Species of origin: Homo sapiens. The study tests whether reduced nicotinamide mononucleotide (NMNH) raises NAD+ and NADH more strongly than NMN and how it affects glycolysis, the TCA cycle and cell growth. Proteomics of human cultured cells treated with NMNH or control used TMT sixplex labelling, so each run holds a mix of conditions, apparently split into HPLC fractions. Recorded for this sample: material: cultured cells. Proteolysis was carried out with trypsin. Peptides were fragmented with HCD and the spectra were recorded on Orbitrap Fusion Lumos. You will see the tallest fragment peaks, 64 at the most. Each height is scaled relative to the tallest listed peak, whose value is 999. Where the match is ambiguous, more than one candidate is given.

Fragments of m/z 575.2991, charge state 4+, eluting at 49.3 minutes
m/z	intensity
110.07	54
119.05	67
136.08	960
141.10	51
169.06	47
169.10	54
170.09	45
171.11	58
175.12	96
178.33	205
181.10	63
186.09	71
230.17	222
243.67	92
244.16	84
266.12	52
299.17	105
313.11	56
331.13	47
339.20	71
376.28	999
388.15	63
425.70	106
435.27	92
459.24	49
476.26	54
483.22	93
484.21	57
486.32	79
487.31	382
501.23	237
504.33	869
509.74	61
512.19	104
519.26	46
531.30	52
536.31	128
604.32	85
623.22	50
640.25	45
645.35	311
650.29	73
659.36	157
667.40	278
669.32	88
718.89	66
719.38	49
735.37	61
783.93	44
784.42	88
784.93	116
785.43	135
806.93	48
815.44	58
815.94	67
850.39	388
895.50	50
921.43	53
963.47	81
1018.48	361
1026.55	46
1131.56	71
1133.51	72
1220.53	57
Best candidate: LGQSDPAPLQHQMDIYQK[+229.1629]
P(correct): 0.99
Calculated monoisotopic mass: 2297.1677 Da
Precursor error: -0.2 ppm
Intensity explained: 61%
Bonds covered: 9 of 17
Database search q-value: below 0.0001
Order not shown by the fragments: L1-G2, S4-D5, P6-A7, P8-Q12, D14-I15
Fragment ions:
ion	m/z
y1	376.28
imm Y	136.08
y2	504.33
y2-NH3	487.31
y3	667.40
b5	501.23
whole tag	230.17
b3	299.17
HQMD internal	512.19
b5-H2O	483.22
b7	669.32
PLQHQ internal	604.32
y2-NH3²⁺	244.16
y2-H2O	486.32
PLQ internal	339.20
GQ internal	186.09
y11²⁺ M+1	815.94
GQSD internal	388.15
y11²⁺	815.44
b2	171.11
QSD-H2O internal	313.11
PA internal	169.10
PLQH internal	476.26
imm H	110.07
QH internal	266.12
PA-CO internal	141.10
y5	895.50
y11-NH3²⁺	806.93
QSD internal	331.13
y6	1026.55